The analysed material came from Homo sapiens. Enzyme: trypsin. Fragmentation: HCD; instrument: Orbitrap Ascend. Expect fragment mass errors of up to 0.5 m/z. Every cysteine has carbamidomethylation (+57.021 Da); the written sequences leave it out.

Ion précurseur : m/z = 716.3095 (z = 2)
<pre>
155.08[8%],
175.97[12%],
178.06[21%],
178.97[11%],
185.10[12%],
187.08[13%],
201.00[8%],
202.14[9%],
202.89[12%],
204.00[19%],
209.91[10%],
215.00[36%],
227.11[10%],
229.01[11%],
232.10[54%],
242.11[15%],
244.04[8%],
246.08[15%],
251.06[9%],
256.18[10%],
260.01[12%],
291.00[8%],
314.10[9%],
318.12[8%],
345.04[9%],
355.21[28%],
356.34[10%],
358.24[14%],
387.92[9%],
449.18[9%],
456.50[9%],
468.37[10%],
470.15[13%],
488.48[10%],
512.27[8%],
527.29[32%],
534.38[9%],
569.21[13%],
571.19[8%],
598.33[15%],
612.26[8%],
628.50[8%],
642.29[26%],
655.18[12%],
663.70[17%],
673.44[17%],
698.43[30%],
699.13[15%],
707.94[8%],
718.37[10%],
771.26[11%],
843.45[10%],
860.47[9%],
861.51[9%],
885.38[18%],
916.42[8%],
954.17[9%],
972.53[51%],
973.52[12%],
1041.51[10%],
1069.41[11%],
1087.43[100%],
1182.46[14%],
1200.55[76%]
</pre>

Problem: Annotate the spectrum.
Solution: 155.08 (y_1) | 242.11 (y_2) | 355.21 (y_3) | 470.15 (y_4) | 527.29 (y_5) | 642.29 (y_6) | 771.26 (y_7) | 885.38 (y_8) | 972.53 (y_9) | 1087.43 (y_10) | 1200.55 (y_11) | 232.10 (b_2) | 345.04 (b_3) | 1069.41 (y_10-H2O) | 204.00 (a_2) | 973.52 (y_9+i)

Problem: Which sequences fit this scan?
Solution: ACIDSNEDGDLSK[Label:13C(6)15N(2)]
Estimated confidence: firm, 99%